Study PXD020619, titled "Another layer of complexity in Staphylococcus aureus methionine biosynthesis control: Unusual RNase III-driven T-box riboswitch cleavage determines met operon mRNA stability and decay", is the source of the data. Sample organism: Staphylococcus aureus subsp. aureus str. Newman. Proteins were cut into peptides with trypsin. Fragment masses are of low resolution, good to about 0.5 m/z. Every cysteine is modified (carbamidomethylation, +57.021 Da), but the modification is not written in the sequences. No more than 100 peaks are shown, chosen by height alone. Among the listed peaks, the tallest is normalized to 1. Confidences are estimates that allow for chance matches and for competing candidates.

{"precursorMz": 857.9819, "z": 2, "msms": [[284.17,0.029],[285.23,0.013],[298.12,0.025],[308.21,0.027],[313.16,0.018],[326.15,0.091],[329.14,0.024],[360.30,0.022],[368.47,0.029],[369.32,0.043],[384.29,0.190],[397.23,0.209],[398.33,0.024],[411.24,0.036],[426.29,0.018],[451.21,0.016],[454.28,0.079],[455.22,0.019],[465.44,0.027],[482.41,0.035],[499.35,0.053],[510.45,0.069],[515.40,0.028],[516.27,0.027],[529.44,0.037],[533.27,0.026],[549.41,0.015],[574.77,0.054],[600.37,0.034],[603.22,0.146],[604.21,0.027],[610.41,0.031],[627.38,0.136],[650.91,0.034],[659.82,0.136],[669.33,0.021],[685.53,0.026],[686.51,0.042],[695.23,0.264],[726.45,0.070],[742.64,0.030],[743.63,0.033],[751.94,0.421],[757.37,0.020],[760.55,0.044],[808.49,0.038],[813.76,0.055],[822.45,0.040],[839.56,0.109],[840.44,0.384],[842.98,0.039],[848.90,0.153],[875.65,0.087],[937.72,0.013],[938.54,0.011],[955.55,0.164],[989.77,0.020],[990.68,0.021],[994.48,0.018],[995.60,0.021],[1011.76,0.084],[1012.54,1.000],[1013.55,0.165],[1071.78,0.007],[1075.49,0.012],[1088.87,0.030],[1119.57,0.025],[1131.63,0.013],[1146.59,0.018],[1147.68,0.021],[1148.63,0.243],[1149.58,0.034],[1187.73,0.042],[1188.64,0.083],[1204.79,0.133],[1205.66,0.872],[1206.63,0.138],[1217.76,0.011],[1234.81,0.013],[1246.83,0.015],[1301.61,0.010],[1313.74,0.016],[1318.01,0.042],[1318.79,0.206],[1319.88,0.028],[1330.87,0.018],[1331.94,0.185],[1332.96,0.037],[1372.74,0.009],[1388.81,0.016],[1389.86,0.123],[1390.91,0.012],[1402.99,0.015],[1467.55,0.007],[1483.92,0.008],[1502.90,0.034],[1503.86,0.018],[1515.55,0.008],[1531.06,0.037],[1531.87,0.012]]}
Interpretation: VILAIGK[+8.0142]GDNVQDAQR[+10.0083] (0.99)
Molecular formula: C60[13C]12H125N17[15N]6O24
Precursor mass error: -0.0 ppm
Matched intensity: 79%
Bonds covered: 13 of 15
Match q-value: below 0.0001
Protein's organism: Staphylococcus aureus
Precursor neutral mass: 1713.949 Da
Explained peaks: 308.21 -> b_3-H2O, 326.15 -> b_3, 369.32 -> a_4, 384.29 -> y_3, 397.23 -> b_4, 398.33 -> b_4 M+1, 482.41 -> a_5, 499.35 -> y_4, 510.45 -> b_5, 603.22 -> y_11 2+, 610.41 -> y_5-NH3, 627.38 -> y_5, 659.82 -> y_12 2+, 685.53 -> b_7-H2O, 686.51 -> b_7-NH3, 695.23 -> y_13 2+, 726.45 -> y_6, 742.64 -> b_8-H2O, 743.63 -> b_8-NH3, 751.94 -> y_14 2+, 760.55 -> b_8, 808.49 -> y_15 2+, 822.45 -> y_7-H2O, 840.44 -> y_7, 848.90 -> p-H2O 2+, 875.65 -> b_9, 955.55 -> y_8, 995.60 -> y_9-NH3, 1012.54 -> y_9, 1013.55 -> y_9 M+1, 1148.63 -> y_10, 1149.58 -> y_10 M+1, 1187.73 -> y_11-H2O, 1188.64 -> y_11-NH3, 1205.66 -> y_11, 1206.63 -> y_11 M+1, 1318.79 -> y_12, 1319.88 -> y_12 M+1, 1331.94 -> b_13, 1332.96 -> b_13 M+1, 1389.86 -> y_13, 1390.91 -> y_13 M+1